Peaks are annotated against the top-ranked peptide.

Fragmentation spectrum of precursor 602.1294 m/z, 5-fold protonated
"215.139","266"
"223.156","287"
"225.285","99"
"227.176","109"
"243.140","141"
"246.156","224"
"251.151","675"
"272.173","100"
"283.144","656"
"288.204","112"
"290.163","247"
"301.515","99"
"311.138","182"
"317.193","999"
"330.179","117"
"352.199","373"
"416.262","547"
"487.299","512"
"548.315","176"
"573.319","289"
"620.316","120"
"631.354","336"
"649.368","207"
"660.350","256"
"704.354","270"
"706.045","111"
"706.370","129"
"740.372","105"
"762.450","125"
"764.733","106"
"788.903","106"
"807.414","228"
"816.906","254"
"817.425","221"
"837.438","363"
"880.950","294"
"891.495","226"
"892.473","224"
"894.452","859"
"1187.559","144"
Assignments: 317.19 y3, 251.15 b2, 416.26 y4, 487.30 y5, 352.20 b3, 837.44 y16++, 631.35 b6-H2O, 880.95 y17++, 223.16 a2, 215.14 internal LT, 891.50 b8, 246.16 y2, 649.37 b6, 548.32 b5, 762.45 b7, 330.18 internal GGKS, 706.05 y21+++, 788.90 y15++, 764.73 b22+++
Putative peptide: HLTPVTLELGGKSPAFVDRGTDLDAVAAR (confidence 99%)
Elemental formula: C132H216N38O42
Monoisotopic mass: 3005.5934 Da
Precursor error: +5.7 ppm
Backbone bonds with an ion: 14 of 28
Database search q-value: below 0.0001

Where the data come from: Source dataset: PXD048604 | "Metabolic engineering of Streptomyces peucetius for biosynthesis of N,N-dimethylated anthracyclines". Organism of origin: Streptomyces peucetius subsp. caesius. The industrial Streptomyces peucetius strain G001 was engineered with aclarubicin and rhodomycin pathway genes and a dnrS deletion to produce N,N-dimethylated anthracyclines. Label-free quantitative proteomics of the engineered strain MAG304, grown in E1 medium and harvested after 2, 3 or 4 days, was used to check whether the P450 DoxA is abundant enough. The protein sample was treated with trypsin for digestion. Instrument: Q Exactive HF (fragmentation by HCD).